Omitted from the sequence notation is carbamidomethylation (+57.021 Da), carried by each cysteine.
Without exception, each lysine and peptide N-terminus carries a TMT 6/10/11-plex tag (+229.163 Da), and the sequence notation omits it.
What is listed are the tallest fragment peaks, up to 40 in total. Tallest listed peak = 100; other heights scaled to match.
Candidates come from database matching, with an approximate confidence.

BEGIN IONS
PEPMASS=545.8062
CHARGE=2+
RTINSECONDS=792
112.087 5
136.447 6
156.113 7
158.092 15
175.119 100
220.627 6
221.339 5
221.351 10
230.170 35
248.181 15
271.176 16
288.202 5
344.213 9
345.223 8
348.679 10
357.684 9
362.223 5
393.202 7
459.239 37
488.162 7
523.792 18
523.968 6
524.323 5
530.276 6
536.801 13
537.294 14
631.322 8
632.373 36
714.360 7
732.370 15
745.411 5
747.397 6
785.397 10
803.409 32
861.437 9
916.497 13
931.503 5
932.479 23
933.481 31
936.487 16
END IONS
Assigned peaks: y1 +R at 175.119, y2 +L at 288.202, y6 at 632.373, y7 +D at 747.397, b1 +N at 344.213, b2 +D at 459.239, b3 +A at 530.276, b4 +T at 631.322, b5 +T at 732.370, b6 +A at 803.409, b7 +L at 916.497, y1-NH3 at 158.092, y2-NH3 at 271.176, b5-H2O at 714.360, b6-H2O at 785.397, precursor-H2O(2+) at 536.801, precursor-NH3(2+) at 537.294, Imm-R-NH3 at 112.087, intact tag at 230.170
Hits:
1. NDATTALR | 99%
Calculated monoisotopic mass: 1089.5981 Da
Matched intensity: 64%
Cleavages seen: 7 of 7
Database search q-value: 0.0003
Observed mass: 1089.598 Da

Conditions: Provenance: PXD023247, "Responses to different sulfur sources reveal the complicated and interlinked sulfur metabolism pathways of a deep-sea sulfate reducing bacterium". Origin (species): Oceanidesulfovibrio marinus. Sample details: run type: fraction series; strain: CS1; material: cells. Cleavage enzyme: trypsin. MS/MS on Q Exactive Plus, fragmentation by HCD.